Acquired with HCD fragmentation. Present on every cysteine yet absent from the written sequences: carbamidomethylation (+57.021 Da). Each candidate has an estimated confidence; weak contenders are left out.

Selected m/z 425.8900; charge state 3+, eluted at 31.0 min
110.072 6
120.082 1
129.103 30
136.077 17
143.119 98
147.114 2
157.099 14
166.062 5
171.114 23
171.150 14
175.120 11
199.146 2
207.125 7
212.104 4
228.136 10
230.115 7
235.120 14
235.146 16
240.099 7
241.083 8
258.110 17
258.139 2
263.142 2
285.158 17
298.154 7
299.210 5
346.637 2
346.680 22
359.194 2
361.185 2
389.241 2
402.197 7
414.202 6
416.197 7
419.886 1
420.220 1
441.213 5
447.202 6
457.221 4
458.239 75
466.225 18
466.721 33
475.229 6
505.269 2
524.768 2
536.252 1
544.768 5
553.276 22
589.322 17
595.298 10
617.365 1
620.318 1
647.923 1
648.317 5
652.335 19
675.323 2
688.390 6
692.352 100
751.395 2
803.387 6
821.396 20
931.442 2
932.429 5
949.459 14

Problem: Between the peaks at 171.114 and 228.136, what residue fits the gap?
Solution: Peak-to-peak difference 57.022; matches glycine (G), residue mass 57.021.

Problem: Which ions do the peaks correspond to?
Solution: {"Imm-H": 110.072, "int. GV-28": 129.103, "a2": 143.119, "int. GV": 157.099, "b2": 171.114, "y1": 175.120, "int. PH-28": 207.125, "b3": 228.136, "int. QE-28": 230.115, "int. PH": 235.120, "int. QE-18": 240.099, "int. QE": 258.110, "int. GVQ": 285.158, "y5^2": 298.154, "y6^2": 346.680, "y3": 361.185, "y7-18^2": 402.197, "int. GVQE": 414.202, "precursor-18^3": 419.886, "precursor-18^3 13C": 420.220, "y4-17": 441.213, "y4": 458.239, "y8-18^2": 466.225, "y8-17^2": 466.721, "y8^2": 475.229, "y9^2": 524.768, "y10-17^2": 544.768, "y10^2": 553.276, "y5": 595.298, "y6-17": 675.323, "y6": 692.352, "y7-18": 803.387, "y7": 821.396, "y8-18": 931.442, "y8-17": 932.429, "y8": 949.459}

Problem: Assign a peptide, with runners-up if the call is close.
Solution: GLGVQEPHPGER 99%

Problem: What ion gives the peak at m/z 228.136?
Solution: Ion b3 is the peak at m/z 228.136: the first 3 residues (GLG), charge 1+.

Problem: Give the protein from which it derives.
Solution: Nicotinate phosphoribosyltransferase (NAPRT, Q6XQN6), residues 258 to 269.

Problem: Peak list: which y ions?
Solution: y1, y3, y4, y5, y6, y7, y8, y9 and y10.

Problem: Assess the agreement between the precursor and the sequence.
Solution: Since the calculated m/z is 425.8862, the error works out to +8.9 ppm.